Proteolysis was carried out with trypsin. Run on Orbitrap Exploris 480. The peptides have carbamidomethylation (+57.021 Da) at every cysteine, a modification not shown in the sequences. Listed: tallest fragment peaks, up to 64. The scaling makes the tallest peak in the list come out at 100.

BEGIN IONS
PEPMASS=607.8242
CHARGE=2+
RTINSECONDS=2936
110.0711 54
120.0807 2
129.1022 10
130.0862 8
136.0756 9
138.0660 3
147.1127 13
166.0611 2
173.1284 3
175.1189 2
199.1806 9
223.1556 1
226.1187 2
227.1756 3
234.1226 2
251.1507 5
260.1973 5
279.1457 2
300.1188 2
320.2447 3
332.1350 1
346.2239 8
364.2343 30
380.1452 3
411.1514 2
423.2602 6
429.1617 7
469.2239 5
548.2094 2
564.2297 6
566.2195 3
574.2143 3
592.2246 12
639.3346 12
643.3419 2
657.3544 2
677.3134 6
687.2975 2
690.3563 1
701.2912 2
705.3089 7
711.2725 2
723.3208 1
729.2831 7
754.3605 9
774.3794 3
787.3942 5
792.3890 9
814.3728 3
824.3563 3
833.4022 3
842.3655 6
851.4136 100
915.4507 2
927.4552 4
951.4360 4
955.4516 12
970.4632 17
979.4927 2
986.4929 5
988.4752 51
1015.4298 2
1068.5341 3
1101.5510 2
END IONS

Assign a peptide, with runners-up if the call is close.
1. LLHPDSEYLK (99%)

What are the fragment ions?
imm(H) (110.0711); y1-H2O (129.1022); y1-NH3 (130.0862); imm(Y) (136.0756); y1 (147.1127); a2 (199.1806); int LH-CO (223.1556); b2 (227.1756); int LH (251.1507); y2 (260.1973); int PDS (300.1188); b3-H2O (346.2239); b3 (364.2343); int SEY (380.1452); y3 (423.2602); int PDSE (429.1617); b8-H2O 2+ (469.2239); int PDSEY (592.2246); y5 (639.3346); int PDSEYL (705.3089); y6 (754.3605); b7-H2O (774.3794); b7 (792.3890); y7-H2O (833.4022); y7 (851.4136); a8 (927.4552); b8 (955.4516); y8-H2O (970.4632); y8 (988.4752); b9 (1068.5341); y9 (1101.5510)

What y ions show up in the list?
y1, y2, y3, y5, y6, y7, y8 and y9.

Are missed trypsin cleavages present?
No missed cleavages.